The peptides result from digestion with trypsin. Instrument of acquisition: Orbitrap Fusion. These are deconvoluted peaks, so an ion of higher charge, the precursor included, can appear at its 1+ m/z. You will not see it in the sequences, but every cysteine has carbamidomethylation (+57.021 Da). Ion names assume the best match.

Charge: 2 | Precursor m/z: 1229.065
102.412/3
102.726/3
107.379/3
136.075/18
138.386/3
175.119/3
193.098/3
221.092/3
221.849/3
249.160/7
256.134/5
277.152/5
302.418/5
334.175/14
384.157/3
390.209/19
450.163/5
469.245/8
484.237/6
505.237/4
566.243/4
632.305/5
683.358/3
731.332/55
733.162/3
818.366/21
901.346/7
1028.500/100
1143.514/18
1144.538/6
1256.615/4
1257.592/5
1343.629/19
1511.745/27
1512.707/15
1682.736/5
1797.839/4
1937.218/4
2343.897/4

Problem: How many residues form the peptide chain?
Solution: A total of 23 residues.

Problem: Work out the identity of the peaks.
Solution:
136.075	immonium Y
175.119	y1+
193.098	GY-CO internal
221.092	GY internal
249.160	a2+
277.152	b2+
334.175	b3+
384.157	GYY internal
390.209	y4+
450.163	YDGN internal
484.237	PASLD internal
505.237	y5+
731.332	y7+
818.366	y8+
1028.500	y10+
1143.514	y11+
1256.615	y12+
1343.629	y13+
1511.745	y15+
1797.839	y18+

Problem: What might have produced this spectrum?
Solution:
* YLGYYDGNPASLDPLSPEDSAGR, probability 99%

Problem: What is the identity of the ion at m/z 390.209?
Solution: The peak at m/z 390.209 comes from y4+, that is, the last 4 residues (SAGR), charge 1+.

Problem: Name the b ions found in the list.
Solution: b2 and b3.

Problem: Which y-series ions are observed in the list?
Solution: y1, y4, y5, y7, y8, y10, y11, y12, y13, y15 and y18.